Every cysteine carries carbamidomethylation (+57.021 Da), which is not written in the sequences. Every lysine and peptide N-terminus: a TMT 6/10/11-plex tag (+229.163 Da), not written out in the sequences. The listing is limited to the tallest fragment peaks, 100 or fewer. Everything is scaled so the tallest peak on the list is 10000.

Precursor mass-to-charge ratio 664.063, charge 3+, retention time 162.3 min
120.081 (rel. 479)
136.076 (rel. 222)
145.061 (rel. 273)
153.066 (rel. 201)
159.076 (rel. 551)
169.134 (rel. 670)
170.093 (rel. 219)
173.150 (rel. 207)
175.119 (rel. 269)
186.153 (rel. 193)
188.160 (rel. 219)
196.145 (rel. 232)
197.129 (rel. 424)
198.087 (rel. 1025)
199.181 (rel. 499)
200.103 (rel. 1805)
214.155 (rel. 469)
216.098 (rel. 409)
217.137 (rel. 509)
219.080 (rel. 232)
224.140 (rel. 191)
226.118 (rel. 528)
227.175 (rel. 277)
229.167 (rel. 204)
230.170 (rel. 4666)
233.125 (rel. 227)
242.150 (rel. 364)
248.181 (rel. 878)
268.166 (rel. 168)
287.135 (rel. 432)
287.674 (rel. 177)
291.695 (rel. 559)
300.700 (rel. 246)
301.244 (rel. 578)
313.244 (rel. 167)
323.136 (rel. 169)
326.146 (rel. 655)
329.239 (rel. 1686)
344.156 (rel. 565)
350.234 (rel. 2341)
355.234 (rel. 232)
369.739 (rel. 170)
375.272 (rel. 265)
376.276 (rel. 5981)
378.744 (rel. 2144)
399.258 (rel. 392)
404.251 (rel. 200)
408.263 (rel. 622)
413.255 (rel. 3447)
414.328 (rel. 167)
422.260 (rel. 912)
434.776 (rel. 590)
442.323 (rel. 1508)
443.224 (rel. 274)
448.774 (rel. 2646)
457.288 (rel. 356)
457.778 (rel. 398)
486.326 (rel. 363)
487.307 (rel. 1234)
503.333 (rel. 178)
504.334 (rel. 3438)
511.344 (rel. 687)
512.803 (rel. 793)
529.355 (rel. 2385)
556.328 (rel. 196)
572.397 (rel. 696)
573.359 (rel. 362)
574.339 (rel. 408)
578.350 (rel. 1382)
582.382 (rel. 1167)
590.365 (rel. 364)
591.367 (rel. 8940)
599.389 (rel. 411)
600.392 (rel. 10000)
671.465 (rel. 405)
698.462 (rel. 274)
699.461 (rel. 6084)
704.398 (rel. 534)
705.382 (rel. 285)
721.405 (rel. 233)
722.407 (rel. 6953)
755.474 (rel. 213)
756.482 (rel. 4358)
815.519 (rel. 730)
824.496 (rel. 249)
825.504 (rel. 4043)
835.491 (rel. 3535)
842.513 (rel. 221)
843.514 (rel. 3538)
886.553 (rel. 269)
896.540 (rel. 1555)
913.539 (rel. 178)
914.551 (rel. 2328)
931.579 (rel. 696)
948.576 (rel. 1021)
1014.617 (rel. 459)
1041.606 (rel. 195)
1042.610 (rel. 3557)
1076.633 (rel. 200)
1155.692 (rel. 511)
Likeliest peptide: VLSAVGSAQLLMSQK
Confidence in the match: confident
PTMs: only the fixed ones
Elemental formula: C82[13C]8H158N20[15N]2O25S
Calculated monoisotopic mass: 1989.1698 Da
Share of listed intensity explained: 77%
Cleavages seen: 14 of 14
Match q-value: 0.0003
Source protein: Disks large-associated protein 4 (DLGAP4, Q9Y2H0)
Residues: 842-856
Precursor neutral mass: 1989.167 Da
Stretches of unproven order: none
Assignments: 145.061 (GS internal), 159.076 (SA internal), 198.087 (SQ-18 internal), 199.181 (LL-28 internal), 200.103 (AQ internal), 214.155 (QL-28 internal), 216.098 (SQ internal), 219.080 (MS internal), 227.175 (LL internal), 230.170 (tag ion), 242.150 (QL internal), 287.135 (SAQ internal), 287.674 (y3-17^2), 301.244 (a1), 329.239 (b1), 344.156 (GSAQ internal), 355.234 (QLL internal), 376.276 (y1), 414.328 (a2), 442.323 (b2), 486.326 (y2-18), 487.307 (y2-17), 504.334 (y2), 511.344 (b3-18), 529.355 (b3), 572.397 (a4), 573.359 (y3-18), 574.339 (y8^2), 582.382 (b4-18), 591.367 (y3), 600.392 (b4), 671.465 (a5), 699.461 (b5), 704.398 (y4-18), 705.382 (y4-17), 722.407 (y4), 756.482 (b6), 815.519 (a7), 825.504 (b7-18), 835.491 (y5), 843.514 (b7), 886.553 (a8), 896.540 (b8-18), 914.551 (b8), 948.576 (y6), 1014.617 (a9), 1042.610 (b9), 1076.633 (y7), 1155.692 (b10)

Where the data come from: The biological source of the sample is Homo sapiens. Sample details: material: lung tissue; clinical group: never-smoker lung adenocarcinoma without EGFR or ALK alteration; extract: tryptic peptides, high-pH reversed-phase fraction, global proteome; fraction: 6. enzyme=trypsin. Fragmentation by HCD; spectra measured on Q Exactive.